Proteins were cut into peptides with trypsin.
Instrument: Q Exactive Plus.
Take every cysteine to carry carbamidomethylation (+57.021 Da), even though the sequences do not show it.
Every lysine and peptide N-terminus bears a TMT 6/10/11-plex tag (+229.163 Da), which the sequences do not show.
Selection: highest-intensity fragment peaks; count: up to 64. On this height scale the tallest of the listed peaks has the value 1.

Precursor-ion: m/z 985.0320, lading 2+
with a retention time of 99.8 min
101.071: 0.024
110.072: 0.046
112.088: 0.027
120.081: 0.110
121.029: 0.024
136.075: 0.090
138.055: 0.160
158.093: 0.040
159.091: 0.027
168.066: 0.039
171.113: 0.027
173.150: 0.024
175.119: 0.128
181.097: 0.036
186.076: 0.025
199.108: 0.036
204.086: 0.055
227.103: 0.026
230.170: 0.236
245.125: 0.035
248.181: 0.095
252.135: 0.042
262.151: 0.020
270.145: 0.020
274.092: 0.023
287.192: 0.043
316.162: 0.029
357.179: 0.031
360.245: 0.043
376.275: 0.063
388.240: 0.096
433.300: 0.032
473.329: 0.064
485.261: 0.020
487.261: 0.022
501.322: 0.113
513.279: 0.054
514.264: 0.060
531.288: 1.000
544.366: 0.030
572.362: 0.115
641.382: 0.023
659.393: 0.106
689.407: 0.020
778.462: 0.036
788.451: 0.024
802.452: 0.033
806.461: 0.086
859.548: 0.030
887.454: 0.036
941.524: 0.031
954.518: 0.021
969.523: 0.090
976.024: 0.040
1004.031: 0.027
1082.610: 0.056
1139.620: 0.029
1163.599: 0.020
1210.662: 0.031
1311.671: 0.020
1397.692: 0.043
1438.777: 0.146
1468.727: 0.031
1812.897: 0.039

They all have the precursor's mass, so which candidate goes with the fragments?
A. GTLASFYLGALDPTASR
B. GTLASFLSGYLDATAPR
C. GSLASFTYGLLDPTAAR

A

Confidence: 0.99
Peak identities: y1 at 175.119 | y2 at 262.151 | y5 at 531.288 | y9 at 887.454 | y11 at 1163.599 | y13 at 1397.692 | y14 at 1468.727 | b1 at 287.192 | b2 at 388.240 | b3 at 501.322 | b4 at 572.362 | b5 at 659.393 | b6 at 806.461 | b7 at 969.523 | b8 at 1082.610 | b9 at 1139.620 | b10 at 1210.662 | b12 at 1438.777 | y1-NH3 at 158.093 | y2-NH3 at 245.125 | y3-NH3 at 316.162 | y5-H2O at 513.279 | y5-NH3 at 514.264 | b5-H2O at 641.382 | b6-H2O at 788.451 | a2 at 360.245 | a3 at 473.329 | a4 at 544.366 | a6 at 778.462 | a7 at 941.524 | prec-H2O(2+) at 976.024 | int(LG) at 171.113 | int(PT-H2O) at 181.097 | int(PT) at 199.108 | int(PTA-H2O) at 252.135 | int(PTA) at 270.145 | int(GALD) at 357.179 | imm. R-NH3 at 112.088 | imm. F at 120.081 | imm. Y at 136.075 | tag ion at 230.170